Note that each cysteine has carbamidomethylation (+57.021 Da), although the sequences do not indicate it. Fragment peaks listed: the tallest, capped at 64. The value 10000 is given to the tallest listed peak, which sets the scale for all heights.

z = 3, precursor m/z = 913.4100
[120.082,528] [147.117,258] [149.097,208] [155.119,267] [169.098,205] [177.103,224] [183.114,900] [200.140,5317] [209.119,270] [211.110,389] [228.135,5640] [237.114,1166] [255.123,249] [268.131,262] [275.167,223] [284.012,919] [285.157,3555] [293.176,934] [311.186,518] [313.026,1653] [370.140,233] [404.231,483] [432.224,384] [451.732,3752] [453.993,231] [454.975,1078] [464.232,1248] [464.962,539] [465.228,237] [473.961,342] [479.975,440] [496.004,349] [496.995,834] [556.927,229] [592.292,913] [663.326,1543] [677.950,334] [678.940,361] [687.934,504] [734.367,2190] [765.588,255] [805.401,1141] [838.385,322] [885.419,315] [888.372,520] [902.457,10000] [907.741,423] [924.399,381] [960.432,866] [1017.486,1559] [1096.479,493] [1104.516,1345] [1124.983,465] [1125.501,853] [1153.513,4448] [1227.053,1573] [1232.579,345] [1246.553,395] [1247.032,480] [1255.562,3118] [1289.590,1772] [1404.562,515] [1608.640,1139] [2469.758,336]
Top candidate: NLGFGGGSEENKEEGGASDPAAAQGMTR via the M+1 peak - fairly confident
PTMs: none; Taxon: Homo sapiens
Annotation: y4 (464.232), y5 (592.292), y6 (663.326), y7 (734.367), y8 (805.401), y9 (902.457), y9(2+) (451.732), y10 (1017.486), y11 (1104.516), y13 (1232.579), y14 (1289.590), y17(2+) (838.385), y22(2+) (1096.479), y23(2+) (1124.983), y24(2+) (1153.513), y25(2+) (1227.053), y26(2+) (1255.562), b2 (228.135), b3 (285.157), b4 (432.224), y9-NH3 (885.419), y26-H2O(2+) (1246.553), y26-NH3(2+) (1247.032), b2-NH3 (211.110), b3-NH3 (268.131), a2 (200.140), a4 (404.231), internal-PA (169.098), Imm-F (120.082)

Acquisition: In terms of species, the sample is from Homo sapiens. For digestion, trypsin was used. These are HCD spectra.